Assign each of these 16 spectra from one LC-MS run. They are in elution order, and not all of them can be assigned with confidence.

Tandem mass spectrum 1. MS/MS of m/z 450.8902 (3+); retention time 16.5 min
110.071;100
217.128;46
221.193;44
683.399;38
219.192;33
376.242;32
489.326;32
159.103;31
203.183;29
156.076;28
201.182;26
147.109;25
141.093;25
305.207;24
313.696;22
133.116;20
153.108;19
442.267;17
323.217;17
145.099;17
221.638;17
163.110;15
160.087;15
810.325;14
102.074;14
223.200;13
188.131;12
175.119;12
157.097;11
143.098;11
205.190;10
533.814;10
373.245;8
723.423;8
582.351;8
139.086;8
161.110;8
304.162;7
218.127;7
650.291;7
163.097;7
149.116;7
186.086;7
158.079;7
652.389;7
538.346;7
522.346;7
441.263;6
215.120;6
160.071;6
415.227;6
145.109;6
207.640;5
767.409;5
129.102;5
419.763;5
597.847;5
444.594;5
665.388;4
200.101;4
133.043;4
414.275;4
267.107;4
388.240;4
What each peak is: 110.07: H immonium; 133.04: C(cam) immonium; 175.12: y1; 221.64: b1 2+; 414.28: a1; 442.27: b1; 650.29: y5; 810.33: y6
Peptide call: (itraq8)-HVC(cam)EC(cam)VSR
Reliability: 40%

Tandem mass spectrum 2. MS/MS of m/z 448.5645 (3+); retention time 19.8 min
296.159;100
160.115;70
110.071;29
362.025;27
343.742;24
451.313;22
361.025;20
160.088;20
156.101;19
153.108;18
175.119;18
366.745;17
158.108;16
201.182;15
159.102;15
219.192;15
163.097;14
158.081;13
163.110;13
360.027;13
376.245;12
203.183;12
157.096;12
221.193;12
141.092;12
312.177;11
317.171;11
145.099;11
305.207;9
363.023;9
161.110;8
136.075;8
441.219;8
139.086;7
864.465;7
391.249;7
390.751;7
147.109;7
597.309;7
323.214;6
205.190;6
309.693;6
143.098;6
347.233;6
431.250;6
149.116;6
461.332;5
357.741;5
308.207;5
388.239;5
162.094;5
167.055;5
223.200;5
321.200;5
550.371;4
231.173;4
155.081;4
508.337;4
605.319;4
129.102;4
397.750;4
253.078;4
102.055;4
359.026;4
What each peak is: 102.06: E immonium; 110.07: H immonium; 175.12: y1; 312.18: y2; 441.22: y3; 597.31: y5; 864.47: y8
Peptide call: DNLHPGIGVEHR
Reliability: 75%

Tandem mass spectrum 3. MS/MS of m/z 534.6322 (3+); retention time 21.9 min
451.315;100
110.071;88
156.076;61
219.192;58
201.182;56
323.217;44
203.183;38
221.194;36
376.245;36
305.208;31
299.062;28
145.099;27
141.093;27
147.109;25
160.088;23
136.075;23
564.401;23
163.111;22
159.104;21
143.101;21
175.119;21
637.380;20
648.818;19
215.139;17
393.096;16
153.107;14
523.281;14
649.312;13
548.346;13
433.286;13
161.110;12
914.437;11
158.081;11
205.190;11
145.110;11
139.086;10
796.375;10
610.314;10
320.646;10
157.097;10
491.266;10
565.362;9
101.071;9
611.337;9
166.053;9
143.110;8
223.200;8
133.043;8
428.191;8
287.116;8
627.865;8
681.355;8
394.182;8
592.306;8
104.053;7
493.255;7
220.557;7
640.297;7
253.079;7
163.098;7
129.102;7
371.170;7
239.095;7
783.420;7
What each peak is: 101.07: Q immonium; 104.05: M immonium; 376.25: b1; 451.32: y1; 523.28: b2; 564.40: y2; 592.31: b3-H2O; 610.31: b3; 681.36: b4; 796.38: b5
Peptide call: (itraq8)-AM(ox)SAN(deam)NQLK(itraq8)
Reliability: 90%
Also possible: (itraq8)-AM(ox)SANN(deam)QLK(itraq8) (confidence 10%)
The doubt is over which residue is modified.
Share of listed intensity explained: 18%; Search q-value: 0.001

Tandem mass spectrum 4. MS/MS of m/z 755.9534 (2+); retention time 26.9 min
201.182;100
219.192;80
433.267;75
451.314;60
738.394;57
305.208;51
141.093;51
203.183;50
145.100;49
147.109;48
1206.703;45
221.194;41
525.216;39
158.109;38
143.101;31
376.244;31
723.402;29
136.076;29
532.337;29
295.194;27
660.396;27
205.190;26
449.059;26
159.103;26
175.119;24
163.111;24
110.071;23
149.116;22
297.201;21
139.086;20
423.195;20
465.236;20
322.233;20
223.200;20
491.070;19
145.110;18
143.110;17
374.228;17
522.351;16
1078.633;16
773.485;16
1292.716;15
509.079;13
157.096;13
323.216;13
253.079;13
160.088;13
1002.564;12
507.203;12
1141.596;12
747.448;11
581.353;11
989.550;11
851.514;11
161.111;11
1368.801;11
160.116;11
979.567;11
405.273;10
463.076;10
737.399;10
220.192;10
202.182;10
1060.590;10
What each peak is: 405.27: a1; 433.27: b1; 451.31: y1; 522.35: y2; 532.34: b2; 660.40: b3; 747.45: parent-NH3 2+; 773.49: b4; 851.51: y5; 979.57: y6; 989.55: b6; 1060.59: b7; 1078.63: y7
Peptide call: (itraq8)-QVQLSEAK(itraq8)
Reliability: 99%
Share of listed intensity explained: 18%; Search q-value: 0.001

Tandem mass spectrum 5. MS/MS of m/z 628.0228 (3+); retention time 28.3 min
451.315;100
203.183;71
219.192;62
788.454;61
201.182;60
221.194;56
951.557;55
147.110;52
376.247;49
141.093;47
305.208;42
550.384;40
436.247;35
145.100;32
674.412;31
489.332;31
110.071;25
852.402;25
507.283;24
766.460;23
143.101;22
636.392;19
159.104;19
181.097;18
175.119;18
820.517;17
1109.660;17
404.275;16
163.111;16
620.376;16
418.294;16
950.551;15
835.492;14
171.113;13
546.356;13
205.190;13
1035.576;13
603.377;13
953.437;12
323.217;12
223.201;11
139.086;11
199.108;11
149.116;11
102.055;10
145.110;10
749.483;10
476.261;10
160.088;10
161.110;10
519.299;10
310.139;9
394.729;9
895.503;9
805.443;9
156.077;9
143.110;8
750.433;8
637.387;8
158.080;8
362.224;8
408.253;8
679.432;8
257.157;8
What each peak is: 102.06: E immonium; 376.25: b1; 451.32: y1; 489.33: b2; 546.36: b3; 550.38: y2; 674.41: b4; 679.43: y3; 766.46: y4; 788.45: b5; 895.50: y5
Peptide call: (itraq8)-ALGQNPTESEVK(itraq8) selected as M+1
Reliability: 99%
Share of listed intensity explained: 26%; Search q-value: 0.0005

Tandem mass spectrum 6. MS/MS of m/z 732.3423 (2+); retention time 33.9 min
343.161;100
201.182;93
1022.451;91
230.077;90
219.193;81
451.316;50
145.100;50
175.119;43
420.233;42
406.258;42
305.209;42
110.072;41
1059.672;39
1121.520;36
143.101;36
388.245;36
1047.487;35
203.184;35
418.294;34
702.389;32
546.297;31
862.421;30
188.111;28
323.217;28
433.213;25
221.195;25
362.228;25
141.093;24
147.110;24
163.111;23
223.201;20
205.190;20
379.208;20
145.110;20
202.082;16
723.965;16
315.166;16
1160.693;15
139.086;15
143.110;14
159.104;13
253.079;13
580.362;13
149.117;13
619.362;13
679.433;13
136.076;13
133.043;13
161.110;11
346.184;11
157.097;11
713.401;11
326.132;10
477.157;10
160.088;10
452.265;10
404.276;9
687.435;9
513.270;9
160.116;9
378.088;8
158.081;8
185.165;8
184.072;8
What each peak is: 133.04: C(cam) immonium; 175.12: y1; 202.08: a2; 230.08: b2; 315.17: a3; 326.13: b3-NH3; 343.16: b3; 346.18: y3; 378.09: internal C(cam)C(cam)G; 433.21: y4; 477.16: internal VC(cam)C(cam)G; 546.30: y5; 702.39: y7; 862.42: y8; 1022.45: y9; 1121.52: y10
Peptide call: NDLVC(cam)C(cam)GVLSGNR
Reliability: 99%
Share of listed intensity explained: 32%; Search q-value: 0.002

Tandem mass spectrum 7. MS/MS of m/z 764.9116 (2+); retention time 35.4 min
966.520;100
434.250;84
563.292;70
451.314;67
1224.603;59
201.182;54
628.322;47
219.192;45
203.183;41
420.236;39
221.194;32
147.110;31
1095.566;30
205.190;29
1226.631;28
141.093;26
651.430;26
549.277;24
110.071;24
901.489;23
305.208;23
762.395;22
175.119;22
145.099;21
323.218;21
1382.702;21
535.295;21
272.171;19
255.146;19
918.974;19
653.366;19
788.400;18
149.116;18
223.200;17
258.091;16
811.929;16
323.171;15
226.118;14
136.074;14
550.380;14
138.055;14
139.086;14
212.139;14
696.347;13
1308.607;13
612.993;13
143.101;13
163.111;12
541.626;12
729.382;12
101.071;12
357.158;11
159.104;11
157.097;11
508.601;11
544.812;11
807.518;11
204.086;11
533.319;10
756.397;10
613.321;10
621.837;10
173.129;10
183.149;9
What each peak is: 101.07: Q immonium; 175.12: y1; 255.15: y2-NH3; 272.17: y2; 357.16: internal PC(cam)V; 434.25: b1; 535.30: a2; 563.29: b2; 628.32: y5; 756.40: parent-NH3 2+; 788.40: b4; 901.49: b5; 966.52: y8; 1095.57: y9
Peptide call: (itraq8)-EEPQLPC(cam)VPR
Reliability: 99%
Share of listed intensity explained: 32%; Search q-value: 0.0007

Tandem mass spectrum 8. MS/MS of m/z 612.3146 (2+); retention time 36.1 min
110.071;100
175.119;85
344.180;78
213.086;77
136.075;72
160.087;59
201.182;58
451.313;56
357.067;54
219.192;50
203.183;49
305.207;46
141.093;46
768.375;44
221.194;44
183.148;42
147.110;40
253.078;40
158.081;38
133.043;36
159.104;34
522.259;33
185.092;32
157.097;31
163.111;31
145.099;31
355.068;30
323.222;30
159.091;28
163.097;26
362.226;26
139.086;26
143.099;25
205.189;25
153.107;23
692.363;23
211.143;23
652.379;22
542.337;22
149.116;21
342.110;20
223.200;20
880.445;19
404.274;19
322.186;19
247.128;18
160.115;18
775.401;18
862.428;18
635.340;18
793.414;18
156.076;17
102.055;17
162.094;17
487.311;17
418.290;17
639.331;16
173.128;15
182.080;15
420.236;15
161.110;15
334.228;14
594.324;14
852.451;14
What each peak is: 133.04: C(cam) immonium; 247.13: y2; 344.18: y3; 522.26: b2; 635.34: b3; 692.36: b4; 775.40: b5-H2O; 793.41: b5; 852.45: a6; 862.43: b6-H2O; 880.45: b6
Peptide call: (itraq8)-GC(cam)LGTSPDL
Reliability: 85%
Share of listed intensity explained: 14%; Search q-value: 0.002

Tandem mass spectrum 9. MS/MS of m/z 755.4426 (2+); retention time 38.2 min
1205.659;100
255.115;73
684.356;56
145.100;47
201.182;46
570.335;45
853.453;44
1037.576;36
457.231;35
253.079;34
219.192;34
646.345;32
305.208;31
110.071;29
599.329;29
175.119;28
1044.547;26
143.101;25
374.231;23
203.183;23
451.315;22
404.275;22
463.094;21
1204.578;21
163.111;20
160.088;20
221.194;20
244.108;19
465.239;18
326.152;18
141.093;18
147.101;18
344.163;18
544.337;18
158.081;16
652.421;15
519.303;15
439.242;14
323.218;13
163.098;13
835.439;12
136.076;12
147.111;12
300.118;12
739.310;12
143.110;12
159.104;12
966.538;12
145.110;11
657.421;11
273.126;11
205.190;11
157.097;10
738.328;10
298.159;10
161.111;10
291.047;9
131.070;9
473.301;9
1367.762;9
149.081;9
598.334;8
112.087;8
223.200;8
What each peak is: 112.09: R-NH3 immonium; 175.12: y1; 439.24: y4-H2O; 473.30: b2; 544.34: b3; 570.34: y5; 657.42: b4; 835.44: y8-H2O; 853.45: y8; 966.54: y9; 1037.58: y10
Peptide call: (itraq8)-PAALPADLQGPR
Reliability: 60%

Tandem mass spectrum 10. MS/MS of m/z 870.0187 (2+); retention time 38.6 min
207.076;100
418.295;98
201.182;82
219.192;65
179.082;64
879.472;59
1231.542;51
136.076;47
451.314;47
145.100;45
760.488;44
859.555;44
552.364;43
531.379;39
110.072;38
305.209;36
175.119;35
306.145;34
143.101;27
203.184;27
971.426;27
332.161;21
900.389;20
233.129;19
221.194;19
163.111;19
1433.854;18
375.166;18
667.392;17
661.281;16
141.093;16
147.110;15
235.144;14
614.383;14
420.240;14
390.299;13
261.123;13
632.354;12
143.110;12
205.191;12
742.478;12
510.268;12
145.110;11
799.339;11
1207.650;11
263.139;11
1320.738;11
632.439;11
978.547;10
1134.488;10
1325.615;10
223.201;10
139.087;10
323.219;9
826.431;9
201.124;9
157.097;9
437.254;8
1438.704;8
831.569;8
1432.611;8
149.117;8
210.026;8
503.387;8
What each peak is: 390.30: a1; 418.30: b1; 451.31: y1; 503.39: a2; 531.38: b2; 552.36: y2; 632.44: b3; 667.39: y3; 742.48: b4-H2O; 760.49: b4; 859.56: b5; 879.47: y5; 978.55: y6; 1207.65: y8; 1320.74: y9
Peptide call: (itraq8)-LLTQVPDDTK(itraq8) selected as M+1
Reliability: 99%
Share of listed intensity explained: 29%; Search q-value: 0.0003

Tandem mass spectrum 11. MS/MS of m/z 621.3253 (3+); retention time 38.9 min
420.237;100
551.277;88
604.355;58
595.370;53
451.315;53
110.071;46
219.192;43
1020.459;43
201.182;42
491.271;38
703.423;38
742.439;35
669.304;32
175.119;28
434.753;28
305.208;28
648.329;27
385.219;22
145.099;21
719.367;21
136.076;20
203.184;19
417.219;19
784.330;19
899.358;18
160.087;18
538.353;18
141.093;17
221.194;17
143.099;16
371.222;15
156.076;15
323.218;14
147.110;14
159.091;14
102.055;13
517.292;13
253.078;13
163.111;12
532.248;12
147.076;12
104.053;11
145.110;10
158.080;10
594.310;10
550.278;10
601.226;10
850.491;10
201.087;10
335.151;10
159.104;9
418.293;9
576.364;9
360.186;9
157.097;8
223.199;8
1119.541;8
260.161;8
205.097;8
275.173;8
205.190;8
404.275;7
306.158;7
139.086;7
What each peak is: 102.06: E immonium; 104.05: M immonium; 420.24: b1; 451.32: y1; 517.29: b2; 538.35: y2; 595.37: y3; 601.23: internal PMAEGD; 648.33: b3; 719.37: b4; 742.44: y4; 1020.46: b7; 1119.54: b8
Peptide call: (itraq8)-DPMAEGDVFGSK(itraq8) selected as M+1
Reliability: 99%
Share of listed intensity explained: 29%; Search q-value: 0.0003

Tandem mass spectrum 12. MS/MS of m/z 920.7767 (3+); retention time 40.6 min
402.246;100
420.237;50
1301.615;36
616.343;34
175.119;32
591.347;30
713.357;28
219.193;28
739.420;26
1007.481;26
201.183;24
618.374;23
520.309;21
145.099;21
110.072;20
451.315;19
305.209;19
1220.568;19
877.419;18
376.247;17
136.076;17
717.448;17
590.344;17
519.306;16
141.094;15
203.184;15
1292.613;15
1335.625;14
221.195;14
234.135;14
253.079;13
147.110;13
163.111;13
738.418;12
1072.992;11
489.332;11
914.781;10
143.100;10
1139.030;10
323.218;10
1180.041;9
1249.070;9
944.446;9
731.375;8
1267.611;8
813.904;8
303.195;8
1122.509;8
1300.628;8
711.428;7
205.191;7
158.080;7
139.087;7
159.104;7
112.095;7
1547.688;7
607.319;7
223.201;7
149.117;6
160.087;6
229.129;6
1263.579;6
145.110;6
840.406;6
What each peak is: none made
Peptide call: none found

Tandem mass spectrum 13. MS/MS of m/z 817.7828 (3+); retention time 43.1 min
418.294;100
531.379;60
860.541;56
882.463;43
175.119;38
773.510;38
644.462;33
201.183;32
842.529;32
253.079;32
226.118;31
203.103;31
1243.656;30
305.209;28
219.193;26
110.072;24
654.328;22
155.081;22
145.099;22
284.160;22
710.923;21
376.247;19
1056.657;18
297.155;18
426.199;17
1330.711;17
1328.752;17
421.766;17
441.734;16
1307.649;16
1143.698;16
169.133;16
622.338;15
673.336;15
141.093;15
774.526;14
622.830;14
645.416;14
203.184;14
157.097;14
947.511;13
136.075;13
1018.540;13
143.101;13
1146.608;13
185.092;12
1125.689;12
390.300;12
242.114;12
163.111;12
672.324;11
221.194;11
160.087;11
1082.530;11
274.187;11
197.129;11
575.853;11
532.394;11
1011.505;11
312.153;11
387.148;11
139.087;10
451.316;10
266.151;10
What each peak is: 110.07: H immonium; 155.08: internal PG; 157.10: internal SP-CO; 169.13: internal PV-CO; 175.12: y1; 185.09: internal SP; 197.13: internal PV; 226.12: internal PGA; 242.11: internal SPG; 266.15: internal SPV-H2O; 284.16: internal SPV; 297.16: internal PGAA; 390.30: a1; 418.29: b1; 426.20: internal PGAAE; 441.73: y7 2+; 531.38: b2; 644.46: b3; 654.33: y12 2+; 672.32: y5; 773.51: b4; 842.53: b5-H2O; 860.54: b5; 882.46: y7; 1011.51: y8; 1018.54: y9-CH4SO; 1056.66: b7; 1082.53: y9; 1125.69: b8-H2O; 1143.70: b8; 1243.66: y12-CH4SO; 1307.65: y12
Peptide call: (itraq8)-LILESPVSPGAAEPLHM(ox)VNR selected as M+1
Reliability: 95%
Share of listed intensity explained: 60%; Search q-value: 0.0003

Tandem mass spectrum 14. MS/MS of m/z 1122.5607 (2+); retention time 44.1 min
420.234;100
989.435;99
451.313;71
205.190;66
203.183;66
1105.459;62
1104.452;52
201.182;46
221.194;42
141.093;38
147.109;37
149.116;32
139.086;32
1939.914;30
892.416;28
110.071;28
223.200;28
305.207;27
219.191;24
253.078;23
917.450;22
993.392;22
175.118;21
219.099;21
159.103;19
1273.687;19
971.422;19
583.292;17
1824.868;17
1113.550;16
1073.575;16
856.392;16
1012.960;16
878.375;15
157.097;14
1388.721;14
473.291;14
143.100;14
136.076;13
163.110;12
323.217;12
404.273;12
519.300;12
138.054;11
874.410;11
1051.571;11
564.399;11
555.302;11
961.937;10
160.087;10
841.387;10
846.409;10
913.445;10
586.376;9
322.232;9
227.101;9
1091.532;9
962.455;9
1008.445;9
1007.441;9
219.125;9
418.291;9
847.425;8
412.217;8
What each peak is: 136.08: Y immonium; 305.21: whole tag; 420.23: b1; 451.31: y1; 555.30: a2; 564.40: y2; 583.29: b2; 856.39: b5; 971.42: b6; 1073.58: y6; 1113.55: parent-H2O 2+; 1273.69: y8; 1388.72: y9; 1824.87: y13
Peptide call: (itraq8)-DYTGDDVTPENFLK(itraq8) with a sodium ion in place of a proton (+21.982 Da); the site is not settled
Reliability: 90%

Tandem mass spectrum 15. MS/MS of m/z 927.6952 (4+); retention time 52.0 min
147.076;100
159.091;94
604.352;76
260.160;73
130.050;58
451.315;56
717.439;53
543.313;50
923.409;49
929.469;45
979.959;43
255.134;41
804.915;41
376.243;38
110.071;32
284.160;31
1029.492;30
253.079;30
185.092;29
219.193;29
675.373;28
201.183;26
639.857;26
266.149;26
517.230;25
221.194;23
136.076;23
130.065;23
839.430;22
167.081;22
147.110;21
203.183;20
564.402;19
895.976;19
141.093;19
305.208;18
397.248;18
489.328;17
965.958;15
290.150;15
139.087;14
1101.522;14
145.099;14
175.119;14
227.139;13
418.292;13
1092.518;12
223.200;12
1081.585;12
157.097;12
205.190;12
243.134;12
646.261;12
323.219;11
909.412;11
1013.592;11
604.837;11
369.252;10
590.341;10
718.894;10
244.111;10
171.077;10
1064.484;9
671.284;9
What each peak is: 110.07: H immonium; 159.09: W immonium; 175.12: y1; 266.15: internal PVS-H2O; 284.16: internal PVS; 376.24: b1; 489.33: b2; 604.35: b3; 639.86: b10 2+; 675.37: b11 2+; 717.44: b4; 718.89: b12 2+; 804.92: b14 2+; 1013.59: b7
Peptide call: (itraq8)-AIDIPAQGHAASGDC(cam)IVSGWGTTSEGGSTPVSC(cam)R selected as M+2
Reliability: 90%
Share of listed intensity explained: 29%; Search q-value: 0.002

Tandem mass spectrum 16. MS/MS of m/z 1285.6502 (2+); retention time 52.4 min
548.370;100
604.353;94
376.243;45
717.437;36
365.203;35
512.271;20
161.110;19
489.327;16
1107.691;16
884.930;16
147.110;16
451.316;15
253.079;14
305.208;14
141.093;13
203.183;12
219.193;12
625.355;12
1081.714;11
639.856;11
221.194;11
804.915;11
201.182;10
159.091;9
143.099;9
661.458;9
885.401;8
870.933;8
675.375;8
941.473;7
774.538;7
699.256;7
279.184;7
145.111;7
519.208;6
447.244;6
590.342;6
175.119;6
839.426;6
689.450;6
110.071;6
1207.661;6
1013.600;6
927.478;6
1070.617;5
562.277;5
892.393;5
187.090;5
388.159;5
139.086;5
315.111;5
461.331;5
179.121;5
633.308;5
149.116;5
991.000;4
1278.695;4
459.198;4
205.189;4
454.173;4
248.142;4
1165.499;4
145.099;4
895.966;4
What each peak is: 110.07: H immonium; 159.09: W immonium; 305.21: whole tag; 376.24: b1; 388.16: internal SGWG; 461.33: a2; 489.33: b2; 604.35: b3; 675.38: b11 2+; 717.44: b4; 804.92: b14 2+; 884.93: b15 2+; 941.47: b16 2+; 991.00: b17 2+; 1013.60: b7; 1070.62: b8; 1207.66: b9; 1278.70: b10
Peptide call: (itraq8)-AIDIPAQGHAASGDC(cam)IVSGWGAL
Reliability: 99%
Share of listed intensity explained: 37%; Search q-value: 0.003

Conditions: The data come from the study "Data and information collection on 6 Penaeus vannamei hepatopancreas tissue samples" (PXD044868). The sample is from Penaeus vannamei. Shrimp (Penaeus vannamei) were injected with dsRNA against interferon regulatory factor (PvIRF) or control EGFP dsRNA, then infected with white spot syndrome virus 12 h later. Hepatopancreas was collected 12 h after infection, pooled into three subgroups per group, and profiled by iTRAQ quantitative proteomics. Recorded for this sample: material: hepatopancreas; treatment: white spot syndrome virus infection; time: 12 h post infection. Proteins were subjected to digestion with trypsin. The data come from Q Exactive HF.